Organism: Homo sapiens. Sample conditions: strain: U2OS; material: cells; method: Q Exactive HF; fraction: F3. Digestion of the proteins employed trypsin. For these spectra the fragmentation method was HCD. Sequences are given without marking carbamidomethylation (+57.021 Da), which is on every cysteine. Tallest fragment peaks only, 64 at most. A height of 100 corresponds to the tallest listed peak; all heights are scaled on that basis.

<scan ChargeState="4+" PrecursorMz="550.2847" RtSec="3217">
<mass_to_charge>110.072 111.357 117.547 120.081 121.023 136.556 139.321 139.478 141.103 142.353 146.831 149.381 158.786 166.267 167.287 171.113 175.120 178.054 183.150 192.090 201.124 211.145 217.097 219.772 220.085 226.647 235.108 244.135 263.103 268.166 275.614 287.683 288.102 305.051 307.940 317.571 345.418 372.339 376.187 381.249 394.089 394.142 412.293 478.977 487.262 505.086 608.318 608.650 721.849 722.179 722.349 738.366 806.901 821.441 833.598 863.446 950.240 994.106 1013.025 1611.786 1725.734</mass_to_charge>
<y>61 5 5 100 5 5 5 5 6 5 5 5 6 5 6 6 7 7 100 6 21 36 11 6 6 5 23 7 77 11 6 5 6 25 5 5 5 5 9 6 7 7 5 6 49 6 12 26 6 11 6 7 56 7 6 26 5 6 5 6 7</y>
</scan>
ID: FDIPLGLQGTRFDNHPSQR (confidence 90%)
PTMs: none
Formula: C97H148N30O29
Monoisotopic mass: 2197.1028 Da
Matched intensity: 70%
Bonds covered: 8 of 18
Measured neutral mass: 2197.110 Da
Ions assigned: 175.12 (y1), 487.26 (y4), 244.14 (y4^2+), 738.37 (y6), 721.85 (y12^2+), 806.90 (y14^2+), 863.45 (y15^2+), 608.32 (y16^3+), 263.10 (b2), 376.19 (b3), 235.11 (a2), 171.11 (int. LG), 183.15 (int. IP-CO), 211.15 (int. IP), 268.17 (int. PLG), 381.25 (int. IPLG), 110.07 (imm(H)), 120.08 (imm(F)), 608.65 (y16^3+ iso1), 722.35 (y12^2+ iso1)